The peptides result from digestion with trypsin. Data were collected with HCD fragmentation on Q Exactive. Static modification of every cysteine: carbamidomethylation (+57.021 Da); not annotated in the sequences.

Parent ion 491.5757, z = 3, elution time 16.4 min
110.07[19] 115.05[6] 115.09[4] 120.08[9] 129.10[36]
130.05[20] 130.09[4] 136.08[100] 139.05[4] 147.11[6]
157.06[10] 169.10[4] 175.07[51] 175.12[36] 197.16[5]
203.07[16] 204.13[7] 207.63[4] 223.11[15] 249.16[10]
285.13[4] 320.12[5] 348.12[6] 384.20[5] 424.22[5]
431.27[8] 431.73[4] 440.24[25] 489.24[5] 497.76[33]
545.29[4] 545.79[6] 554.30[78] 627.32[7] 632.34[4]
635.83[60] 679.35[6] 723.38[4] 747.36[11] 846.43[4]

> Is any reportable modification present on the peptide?
No, there is none to report.

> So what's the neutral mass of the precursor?
Subtract 1.00728 from the m/z and multiply the result by 3: 1471.705 Da.

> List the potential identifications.
DSYLDRYEQKR
Match confidence: very high, 99%

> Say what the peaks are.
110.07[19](unknown) 115.05[6](unknown) 115.09[4](unknown) 120.08[9](unknown) 129.10[36](unknown)
130.05[20](unknown) 130.09[4](unknown) 136.08[100](imm(Y)) 139.05[4](unknown) 147.11[6](unknown)
157.06[10](unknown) 169.10[4](unknown) 175.07[51](a2) 175.12[36](y1) 197.16[5](unknown)
203.07[16](b2) 204.13[7](unknown) 207.63[4](y3-NH3^2) 223.11[15](unknown) 249.16[10](unknown)
285.13[4](unknown) 320.12[5](unknown) 348.12[6](b3-H2O) 384.20[5](unknown) 424.22[5](y9^3)
431.27[8](y3) 431.73[4](y6-NH3^2) 440.24[25](y6^2) 489.24[5](y7-NH3^2) 497.76[33](y7^2)
545.29[4](y8-H2O^2) 545.79[6](y8-NH3^2) 554.30[78](y8^2) 627.32[7](y9-NH3^2) 632.34[4](unknown)
635.83[60](y9^2) 679.35[6](y10^2) 723.38[4](y5) 747.36[11](unknown) 846.43[4](unknown)